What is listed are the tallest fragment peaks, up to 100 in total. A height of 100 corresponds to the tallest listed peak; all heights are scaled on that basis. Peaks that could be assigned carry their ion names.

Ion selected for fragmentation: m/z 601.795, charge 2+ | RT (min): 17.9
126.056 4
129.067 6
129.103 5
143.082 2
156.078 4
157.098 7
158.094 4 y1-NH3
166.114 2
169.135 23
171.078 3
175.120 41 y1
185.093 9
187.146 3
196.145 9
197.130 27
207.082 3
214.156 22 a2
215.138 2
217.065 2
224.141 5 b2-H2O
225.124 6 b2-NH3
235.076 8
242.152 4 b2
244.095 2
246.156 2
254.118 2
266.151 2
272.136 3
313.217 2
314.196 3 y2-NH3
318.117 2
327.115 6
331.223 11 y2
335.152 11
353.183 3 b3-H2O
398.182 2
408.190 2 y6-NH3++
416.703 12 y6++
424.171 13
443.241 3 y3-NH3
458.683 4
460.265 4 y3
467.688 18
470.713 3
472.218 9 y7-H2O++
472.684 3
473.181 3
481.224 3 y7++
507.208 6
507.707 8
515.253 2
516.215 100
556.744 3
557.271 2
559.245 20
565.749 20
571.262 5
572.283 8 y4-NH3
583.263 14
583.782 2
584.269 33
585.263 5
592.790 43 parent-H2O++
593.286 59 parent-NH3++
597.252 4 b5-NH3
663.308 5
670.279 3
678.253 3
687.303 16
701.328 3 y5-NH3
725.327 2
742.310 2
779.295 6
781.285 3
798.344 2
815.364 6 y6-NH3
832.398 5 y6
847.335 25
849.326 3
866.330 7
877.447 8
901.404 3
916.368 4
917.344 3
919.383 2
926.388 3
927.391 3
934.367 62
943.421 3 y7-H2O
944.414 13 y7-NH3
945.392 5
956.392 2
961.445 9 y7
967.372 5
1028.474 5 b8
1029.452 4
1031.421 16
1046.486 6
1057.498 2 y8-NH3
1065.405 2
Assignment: QIENEEERR
Estimated confidence: 98%
Modifications: none
Elemental formula: C47H79N17O20
Matched intensity: 32%
Bonds covered: 5 of 8
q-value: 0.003
Species: Bombyx mori
Precursor neutral mass: 1201.575 Da

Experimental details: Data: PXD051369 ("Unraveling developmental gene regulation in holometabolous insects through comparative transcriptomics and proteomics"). The specimen is from Bombyx mori. Sample conditions: material: whole animal; time: egg, freshly laid (white); stage: egg. Peptides were generated by digestion with trypsin. How were the spectra acquired? On Orbitrap Exploris 480, using HCD.